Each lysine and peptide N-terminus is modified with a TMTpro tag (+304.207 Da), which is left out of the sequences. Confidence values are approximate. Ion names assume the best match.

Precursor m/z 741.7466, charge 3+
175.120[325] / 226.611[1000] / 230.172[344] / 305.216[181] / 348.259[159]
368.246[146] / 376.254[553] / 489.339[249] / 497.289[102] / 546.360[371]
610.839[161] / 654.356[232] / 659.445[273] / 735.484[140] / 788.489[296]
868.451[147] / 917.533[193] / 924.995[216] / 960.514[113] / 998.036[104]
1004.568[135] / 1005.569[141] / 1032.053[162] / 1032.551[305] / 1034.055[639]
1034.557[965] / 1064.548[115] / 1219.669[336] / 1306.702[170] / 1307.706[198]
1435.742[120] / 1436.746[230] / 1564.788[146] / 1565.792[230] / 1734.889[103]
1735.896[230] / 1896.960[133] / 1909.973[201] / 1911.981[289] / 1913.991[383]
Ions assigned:
ion	m/z
y1	175.120
y4	735.484
y4(2+)	368.246
y6(2+)	497.289
y8	1219.669
y9	1306.702
y10	1435.742
y11	1564.788
y13	1734.889
b1	376.254
b2	489.339
b3	546.360
b4	659.445
b5	788.489
b6	917.533
b7	1004.568
a1	348.259
whole tag	305.216
b7 isotope	1005.569
y9 isotope	1307.706
y11 isotope	1565.792
Peptide call: ALGLEESPEEEGKAR
Conf.: very strong, 99%
Next best: none close
Formula: C83[13C]14H161N21[15N]4O33
Error: +6.3 ppm
Backbone bonds with an ion: 10 of 14
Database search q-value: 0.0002
Source protein: Microtubule-associated protein 1A (Map1a, Q9QYR6)
Position in protein: 1600-1614
Observed mass: 2222.218 Da
Order not fixed by the main ion series: P8-E9, G12-A14

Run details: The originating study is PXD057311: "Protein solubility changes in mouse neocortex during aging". Derived from Mus musculus. Experimental condition: run type: fraction series; material: neocortex; fraction: basic pH fraction 54. Protease: trypsin. Instrument = Orbitrap Exploris 480; fragmentation = HCD.